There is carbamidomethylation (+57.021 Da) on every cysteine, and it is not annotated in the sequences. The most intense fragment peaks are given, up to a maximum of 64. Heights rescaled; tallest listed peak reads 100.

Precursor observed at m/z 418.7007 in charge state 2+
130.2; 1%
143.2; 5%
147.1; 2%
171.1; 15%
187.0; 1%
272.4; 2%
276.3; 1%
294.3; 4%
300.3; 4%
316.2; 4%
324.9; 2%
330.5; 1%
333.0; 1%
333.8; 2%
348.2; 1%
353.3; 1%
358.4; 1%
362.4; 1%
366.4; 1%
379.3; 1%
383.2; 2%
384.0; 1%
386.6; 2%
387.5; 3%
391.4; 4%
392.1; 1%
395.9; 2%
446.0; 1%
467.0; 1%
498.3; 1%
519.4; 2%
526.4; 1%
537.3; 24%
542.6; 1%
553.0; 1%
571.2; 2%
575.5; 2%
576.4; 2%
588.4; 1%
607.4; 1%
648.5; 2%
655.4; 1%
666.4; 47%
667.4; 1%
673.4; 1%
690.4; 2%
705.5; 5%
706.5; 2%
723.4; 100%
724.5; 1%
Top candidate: [+26.0157]-SGYLAGDK
Confidence: 0.35
Measured neutral mass: 835.387 Da
Fragment ions:
143.2: a2
171.1: b2
316.2: b3-H2O
648.5: y6-H2O
666.4: y6
667.4: y6 M+1
690.4: b7
705.5: y7-H2O
706.5: y7-H2O M+1
723.4: y7
724.5: y7 M+1

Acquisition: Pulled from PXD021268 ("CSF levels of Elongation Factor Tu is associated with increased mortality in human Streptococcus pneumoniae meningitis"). Species: Homo sapiens. Conditions of this sample: material: cerebrospinal fluid; clinical group: pneumococcal meningitis; time: hospital admission, before antibiotics. The proteins underwent trypsin digestion. Instrument: LTQ Orbitrap; fragmentation: CID. Fragment m/z values are accurate only to about 0.5.